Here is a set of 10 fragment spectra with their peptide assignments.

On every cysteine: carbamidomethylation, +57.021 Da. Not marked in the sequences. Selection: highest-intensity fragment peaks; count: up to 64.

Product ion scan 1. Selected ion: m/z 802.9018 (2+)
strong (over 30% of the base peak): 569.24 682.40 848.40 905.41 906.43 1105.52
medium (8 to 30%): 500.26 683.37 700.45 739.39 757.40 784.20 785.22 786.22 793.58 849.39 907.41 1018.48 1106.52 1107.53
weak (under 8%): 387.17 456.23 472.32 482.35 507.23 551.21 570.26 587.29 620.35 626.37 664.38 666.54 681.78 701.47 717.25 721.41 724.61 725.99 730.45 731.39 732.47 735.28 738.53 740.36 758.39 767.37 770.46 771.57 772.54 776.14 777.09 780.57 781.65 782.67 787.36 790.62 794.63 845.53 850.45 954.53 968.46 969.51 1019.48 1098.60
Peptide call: SADLISIGPMLQGM[Oxidation]R
Estimated probability: 99%
Could also be: none found
Modified residues: oxidation on M14
Cleavages seen: 7 of 14
Measured neutral mass: 1603.789 Da
Interpreted peaks: 905.41: y8; 848.40: y7; 906.43: y8 isotope; 1105.52: y10; 682.40: b7-H2O; 569.24: b6-H2O; 1106.52: y10 isotope; 849.39: y7 isotope; 757.40: b8; 739.39: b8-H2O; 1018.48: y9; 683.37: b7-H2O isotope; 500.26: b5; 700.45: b7; 570.26: b6-H2O isotope; 587.29: b6; 758.39: b8 isotope; 1019.48: y9 isotope; 507.23: y4; 387.17: b4; 740.36: b8-H2O isotope; 620.35: y5; 701.47: b7 isotope; 1098.60: b11; 472.32: a5

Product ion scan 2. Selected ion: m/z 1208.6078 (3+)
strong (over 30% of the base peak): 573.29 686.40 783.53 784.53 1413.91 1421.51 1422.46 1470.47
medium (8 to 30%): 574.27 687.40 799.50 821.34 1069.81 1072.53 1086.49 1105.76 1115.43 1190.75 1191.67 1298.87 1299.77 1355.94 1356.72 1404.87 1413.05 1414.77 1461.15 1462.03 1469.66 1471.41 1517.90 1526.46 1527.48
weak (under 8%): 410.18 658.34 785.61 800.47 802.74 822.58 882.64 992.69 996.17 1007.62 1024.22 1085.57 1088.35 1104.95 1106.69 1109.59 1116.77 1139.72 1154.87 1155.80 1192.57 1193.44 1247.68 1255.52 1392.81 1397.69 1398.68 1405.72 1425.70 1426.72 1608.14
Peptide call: [Gln->pyro-Glu]-QVAQYILDNSNSVAFDTVASIAQHADVPPSTLIR
Estimated probability: 99%
Could also be: none found
Modified residues: cyclisation to pyroglutamate on the N-terminus
Cleavages seen: 12 of 33
Measured neutral mass: 3622.802 Da
Interpreted peaks: 783.53: y7; 573.29: b5; 1421.51: b27++; 686.40: b6 or y6; 784.53: y7 isotope; 1413.05: y27++ or b27-NH3++; 1526.46: y29++; 1355.94: y26++; 1298.87: y25++; 574.27: b5 isotope; 1404.87: y13; 799.50: b7; 1517.90: y14; 1072.53: y30+++; 1069.81: y20++; 1398.68: b13-NH3; 1154.87: y22++; 1397.69: b13-H2O; 410.18: b4; 882.64: y8; 1608.14: y30++; 800.47: b7 isotope; 996.17: y19++; 1405.72: y13 isotope

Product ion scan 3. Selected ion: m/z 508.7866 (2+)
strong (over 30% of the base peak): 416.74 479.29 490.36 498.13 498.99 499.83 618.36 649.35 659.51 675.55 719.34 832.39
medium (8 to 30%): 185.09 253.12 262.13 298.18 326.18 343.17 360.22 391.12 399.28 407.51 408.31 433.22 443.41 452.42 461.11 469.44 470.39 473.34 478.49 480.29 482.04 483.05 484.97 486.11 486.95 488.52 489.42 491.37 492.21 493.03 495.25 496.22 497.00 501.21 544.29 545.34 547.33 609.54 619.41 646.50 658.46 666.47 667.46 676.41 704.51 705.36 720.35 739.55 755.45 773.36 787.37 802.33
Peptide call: ALITQDLSR
Estimated probability: 99%
Could also be: none found
Modified residues: none
Cleavages seen: 5 of 8
Measured neutral mass: 1015.559 Da
Interpreted peaks: 719.34: y6; 499.83: parent-H2O++; 490.36: y4; 832.39: y7; 416.74: y7++; 618.36: y5; 185.09: b2; 298.18: b3; 619.41: y5 isotope; 399.28: b4; 262.13: y2; 755.45: b7; 360.22: y6++; 720.35: y6 isotope

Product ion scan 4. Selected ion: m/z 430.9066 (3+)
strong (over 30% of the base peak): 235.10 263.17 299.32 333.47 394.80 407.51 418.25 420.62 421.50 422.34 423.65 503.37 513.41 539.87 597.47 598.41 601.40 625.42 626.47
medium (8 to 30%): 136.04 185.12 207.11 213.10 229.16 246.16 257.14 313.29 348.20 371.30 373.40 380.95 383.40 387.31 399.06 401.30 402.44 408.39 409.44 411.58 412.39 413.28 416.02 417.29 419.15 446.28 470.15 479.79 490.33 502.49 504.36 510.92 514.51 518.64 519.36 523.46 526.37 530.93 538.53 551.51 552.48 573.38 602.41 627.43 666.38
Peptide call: VIGAGQVYGLSAR
Estimated probability: 99%
Could also be: none found
Modified residues: none
Cleavages seen: 7 of 12
Measured neutral mass: 1289.698 Da
Interpreted peaks: 503.37: y5; 394.80: b8++; 539.87: y11++; 333.47: y3 or y6++; 625.42: b7; 423.65: b9++; 666.38: y6; 479.79: b10++; 523.46: b11++; 313.29: b7++ or a4; 526.37: b6; 136.04: imm Y; 213.10: b2; 446.28: y4; 383.40: y7++; 504.36: y5 isotope; 246.16: y2; 185.12: a2

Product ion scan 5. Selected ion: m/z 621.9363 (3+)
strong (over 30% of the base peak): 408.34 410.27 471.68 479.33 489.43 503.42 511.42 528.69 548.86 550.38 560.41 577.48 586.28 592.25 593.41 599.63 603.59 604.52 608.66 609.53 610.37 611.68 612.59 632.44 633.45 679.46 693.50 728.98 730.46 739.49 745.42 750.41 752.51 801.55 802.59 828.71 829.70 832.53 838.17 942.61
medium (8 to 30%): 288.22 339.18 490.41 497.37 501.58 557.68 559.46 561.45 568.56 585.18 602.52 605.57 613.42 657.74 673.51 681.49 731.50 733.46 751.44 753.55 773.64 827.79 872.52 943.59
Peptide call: NM[Oxidation]SADTDYSIAEAAFNK
Estimated probability: 90%
Could also be: none found
Modified residues: oxidation on M2
Cleavages seen: 6 of 16
Measured neutral mass: 1862.787 Da
Interpreted peaks: 593.41: b11++; 728.98: b14++; 693.50: b13++; 750.41: y7; 479.33: y4; 408.34: y3; 679.46: y6; 550.38: y5; 557.68: b10++ or y10++; 751.44: y7 isotope; 657.74: b12++; 501.58: b9++

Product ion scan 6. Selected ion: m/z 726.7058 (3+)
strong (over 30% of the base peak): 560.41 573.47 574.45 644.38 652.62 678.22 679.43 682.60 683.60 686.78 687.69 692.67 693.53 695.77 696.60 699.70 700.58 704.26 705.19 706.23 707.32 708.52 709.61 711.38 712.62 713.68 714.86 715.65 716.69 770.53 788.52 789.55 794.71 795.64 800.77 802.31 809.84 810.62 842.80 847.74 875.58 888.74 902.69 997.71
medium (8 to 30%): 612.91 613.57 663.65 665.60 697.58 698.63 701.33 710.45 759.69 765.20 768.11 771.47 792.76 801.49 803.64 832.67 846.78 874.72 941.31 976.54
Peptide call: VGQQFPLPTYATSGSAGLDLR
Estimated probability: 90%
Could also be: none found
Modified residues: none
Cleavages seen: 8 of 20
Measured neutral mass: 2177.096 Da
Interpreted peaks: 573.47: y5; 705.19: y14++; 788.52: y8; 770.53: b7; 560.41: b5; 888.74: b18++; 644.38: y6; 574.45: y5 isotope; 875.58: y9; 789.55: y8 isotope; 652.62: b12++; 803.64: b16++; 874.72: y17-H2O++; 768.11: b15++; 976.54: y10

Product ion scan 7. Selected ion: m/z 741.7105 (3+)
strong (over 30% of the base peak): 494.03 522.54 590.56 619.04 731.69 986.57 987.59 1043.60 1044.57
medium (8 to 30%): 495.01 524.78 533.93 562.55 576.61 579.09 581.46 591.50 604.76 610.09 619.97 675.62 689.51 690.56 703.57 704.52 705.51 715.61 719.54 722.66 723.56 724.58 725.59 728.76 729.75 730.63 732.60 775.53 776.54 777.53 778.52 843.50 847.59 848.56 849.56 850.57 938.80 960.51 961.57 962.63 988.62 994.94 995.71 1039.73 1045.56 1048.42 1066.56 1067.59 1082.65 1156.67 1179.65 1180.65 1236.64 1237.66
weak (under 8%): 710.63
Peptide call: ISHGQVDLSELGPNADELLSK picked at isotope +1
Estimated probability: 85%
Could also be: something unlisted (15%)
Modified residues: none
Cleavages seen: 6 of 20
Measured neutral mass: 2222.110 Da (M+1 peak)
Interpreted peaks: 986.57: y9; 1043.60: y10; 494.03: y9++; 619.04: b12++; 987.59: y9 isotope; 1044.57: y10 isotope; 590.56: b11++; 522.54: y10++; 533.93: b10++; 1066.56: b10; 579.09: y11++; 1236.64: b12; 704.52: y6; 1179.65: b11; 1237.66: b12 isotope; 1067.59: b10 isotope; 850.57: b8 or y16++; 581.46: b11-H2O++; 775.53: y7; 938.80: b18++; 1156.67: y11; 1180.65: b11 isotope; 705.51: y6 isotope

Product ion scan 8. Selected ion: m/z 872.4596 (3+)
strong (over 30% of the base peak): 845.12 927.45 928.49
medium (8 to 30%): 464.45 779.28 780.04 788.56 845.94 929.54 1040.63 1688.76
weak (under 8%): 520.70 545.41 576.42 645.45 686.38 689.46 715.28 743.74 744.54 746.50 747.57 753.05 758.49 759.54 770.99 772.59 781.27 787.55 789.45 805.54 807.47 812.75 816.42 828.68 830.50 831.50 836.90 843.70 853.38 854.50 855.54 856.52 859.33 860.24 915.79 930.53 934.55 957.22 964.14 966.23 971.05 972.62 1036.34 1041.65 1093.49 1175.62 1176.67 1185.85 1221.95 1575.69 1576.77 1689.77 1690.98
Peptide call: LFDLSLGGMGALLESAIPDGLIEGAR
Estimated probability: 90%
Could also be: none found
Modified residues: none
Cleavages seen: 11 of 25
Measured neutral mass: 2614.357 Da
Interpreted peaks: 927.45: y9; 928.49: y9 isotope; 845.12: b17++; 779.28: b16-H2O++; 788.56: b16++; 464.45: y9++; 1040.63: y10; 1688.76: b17; 1575.69: b16; 689.46: b6; 1576.77: b16 isotope; 753.05: b15++; 545.41: y5; 715.28: y7; 1689.77: b17 isotope; 830.50: y8; 1041.65: y10 isotope; 934.55: b9; 964.14: y20++; 1175.62: b12; 1093.49: y11-H2O; 746.50: b7; 576.42: b5

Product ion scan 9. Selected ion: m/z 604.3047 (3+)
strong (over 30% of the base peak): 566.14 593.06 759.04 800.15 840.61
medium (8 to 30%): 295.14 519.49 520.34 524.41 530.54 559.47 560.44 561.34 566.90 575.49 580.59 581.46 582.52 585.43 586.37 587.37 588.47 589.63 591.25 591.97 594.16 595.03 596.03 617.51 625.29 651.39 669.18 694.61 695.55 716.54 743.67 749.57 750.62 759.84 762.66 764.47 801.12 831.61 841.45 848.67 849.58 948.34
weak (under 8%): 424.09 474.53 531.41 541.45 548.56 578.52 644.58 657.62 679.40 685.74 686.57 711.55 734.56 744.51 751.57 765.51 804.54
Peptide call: TPGGDVEYEVLKVEYL
Estimated probability: 99%
Could also be: none found
Modified residues: none
Cleavages seen: 7 of 15
Measured neutral mass: 1809.892 Da
Interpreted peaks: 759.04: b14++; 840.61: b15++; 295.14: y2; 524.41: b10++; 651.39: y5; 764.47: y6; 948.34: b9; 694.61: b13++; 765.51: y6 isotope; 578.52: y9++; 424.09: y3

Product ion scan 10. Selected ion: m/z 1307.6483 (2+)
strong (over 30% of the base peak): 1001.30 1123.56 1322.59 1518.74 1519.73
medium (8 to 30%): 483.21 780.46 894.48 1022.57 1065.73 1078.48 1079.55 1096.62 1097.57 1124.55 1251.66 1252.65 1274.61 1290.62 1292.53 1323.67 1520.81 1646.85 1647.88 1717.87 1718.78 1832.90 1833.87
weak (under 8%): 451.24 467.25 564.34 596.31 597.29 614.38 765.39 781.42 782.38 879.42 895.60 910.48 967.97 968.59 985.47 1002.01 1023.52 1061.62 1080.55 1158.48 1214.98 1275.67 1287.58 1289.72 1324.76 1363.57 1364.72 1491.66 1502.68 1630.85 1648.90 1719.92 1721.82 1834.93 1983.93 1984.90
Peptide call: SVNAIEPADAQPVAQTQNSELIYR
Estimated probability: 99%
Could also be: none found
Modified residues: none
Cleavages seen: 14 of 23
Measured neutral mass: 2613.282 Da
Interpreted peaks: 1518.74: y13; 1519.73: y13 isotope; 1322.59: y11; 1123.56: y9; 1001.30: y18++; 1096.62: b11; 1323.67: y11 isotope; 1251.66: y10; 894.48: y7; 1718.78: y15 isotope; 1647.88: y14 isotope; 1078.48: b11-H2O; 1124.55: y9 isotope; 1717.87: y15; 1097.57: b11 isotope; 1646.85: y14; 1065.73: y19++; 1022.57: y8; 1833.87: y16 isotope; 1252.65: y10 isotope; 780.46: y6; 1292.53: b13; 1274.61: b13-H2O; 1832.90: y16; 614.38: b6; 968.59: b10; 451.24: y3; 1363.57: b14; 1364.72: b14 isotope; 597.29: b6-NH3; 1023.52: y8 isotope; 467.25: b5-H2O; 895.60: y7 isotope; 1491.66: b15; 1834.93: b18; 765.39: b8-NH3; 782.38: b8; 1984.90: y18-NH3 isotope; 781.42: y6 isotope; 564.34: y4; 596.31: b6-H2O; 879.42: b9-H2O; 1983.93: y18-NH3

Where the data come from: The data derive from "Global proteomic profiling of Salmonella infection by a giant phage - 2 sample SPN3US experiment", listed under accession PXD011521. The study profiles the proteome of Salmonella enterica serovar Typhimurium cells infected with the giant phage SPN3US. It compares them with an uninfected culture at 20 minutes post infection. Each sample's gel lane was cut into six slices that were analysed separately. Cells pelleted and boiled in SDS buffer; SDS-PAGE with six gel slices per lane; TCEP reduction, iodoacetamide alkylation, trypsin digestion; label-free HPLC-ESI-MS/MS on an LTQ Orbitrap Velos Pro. Proteins were proteolysed with trypsin. MS instrument: LTQ Orbitrap Velos. Expect fragment mass errors of up to 0.5 m/z.